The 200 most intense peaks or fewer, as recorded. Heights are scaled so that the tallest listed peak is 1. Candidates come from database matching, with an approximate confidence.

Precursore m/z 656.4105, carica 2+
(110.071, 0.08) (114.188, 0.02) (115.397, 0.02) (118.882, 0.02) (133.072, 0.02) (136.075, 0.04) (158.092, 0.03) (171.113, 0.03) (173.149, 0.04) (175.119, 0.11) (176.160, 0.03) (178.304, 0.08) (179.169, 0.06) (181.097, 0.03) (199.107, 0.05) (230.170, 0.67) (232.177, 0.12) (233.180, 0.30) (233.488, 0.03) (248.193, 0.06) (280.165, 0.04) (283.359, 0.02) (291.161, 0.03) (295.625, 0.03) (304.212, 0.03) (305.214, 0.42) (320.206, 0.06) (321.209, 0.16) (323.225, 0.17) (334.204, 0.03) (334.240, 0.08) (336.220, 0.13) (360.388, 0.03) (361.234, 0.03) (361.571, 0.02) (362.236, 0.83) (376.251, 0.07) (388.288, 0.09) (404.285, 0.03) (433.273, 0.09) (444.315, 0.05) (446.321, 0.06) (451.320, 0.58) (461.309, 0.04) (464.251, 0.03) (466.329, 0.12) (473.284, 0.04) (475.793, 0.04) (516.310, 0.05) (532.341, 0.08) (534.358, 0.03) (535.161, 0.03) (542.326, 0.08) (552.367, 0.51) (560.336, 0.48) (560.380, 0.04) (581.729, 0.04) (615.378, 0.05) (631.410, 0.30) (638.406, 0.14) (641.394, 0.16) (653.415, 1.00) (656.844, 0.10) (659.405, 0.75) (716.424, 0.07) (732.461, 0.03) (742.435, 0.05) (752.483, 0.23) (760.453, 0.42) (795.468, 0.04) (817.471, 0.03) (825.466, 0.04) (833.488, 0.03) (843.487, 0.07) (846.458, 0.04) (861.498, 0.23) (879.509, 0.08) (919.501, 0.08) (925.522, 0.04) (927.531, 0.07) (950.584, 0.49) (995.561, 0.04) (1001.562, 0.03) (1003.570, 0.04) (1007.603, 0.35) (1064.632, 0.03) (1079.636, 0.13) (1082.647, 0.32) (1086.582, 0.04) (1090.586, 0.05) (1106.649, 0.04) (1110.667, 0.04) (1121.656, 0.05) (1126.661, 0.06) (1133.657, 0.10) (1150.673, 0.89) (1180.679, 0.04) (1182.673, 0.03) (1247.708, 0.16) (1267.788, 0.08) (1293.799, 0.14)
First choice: (tmtpro)-GPTVTTK(tmtpro)
Match confidence: very high
Molecular formula: C46[13C]14H104N10[15N]4O17
Monoisotopic mass: 1310.8055 Da
Mass error: +0.7 ppm
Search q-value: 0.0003
Organism: Mus musculus
Measured neutral mass: 1310.806 Da
Stretches of unproven order: P2-T3
Fragment assignments: 171.113 (int. PT-CO) | 181.097 (int. PT-H2O) | 199.107 (int. PT) | 305.214 (intact tag) | 334.240 (a_1) | 362.236 (b_1) | 451.320 (y_1) | 475.793 (y_6++) | 532.341 (a_3) | 534.358 (y_2-H2O) | 542.326 (b_3-H2O) | 552.367 (y_2) | 560.336 (b_3) | 631.410 (a_4) | 641.394 (b_4-H2O) | 653.415 (y_3) | 659.405 (b_4) | 732.461 (a_5) | 742.435 (b_5-H2O) | 752.483 (y_4) | 760.453 (b_5) | 843.487 (b_6-H2O) | 861.498 (b_6) | 950.584 (y_6)

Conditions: organism=Mus musculus. Experimental condition: strain: C57BL/6J; genotype: wild type; mixed in run: ages 6, 15, 24 and 30 months. The proteins were cleaved with trypsin. Spectrometer: Orbitrap Fusion Lumos.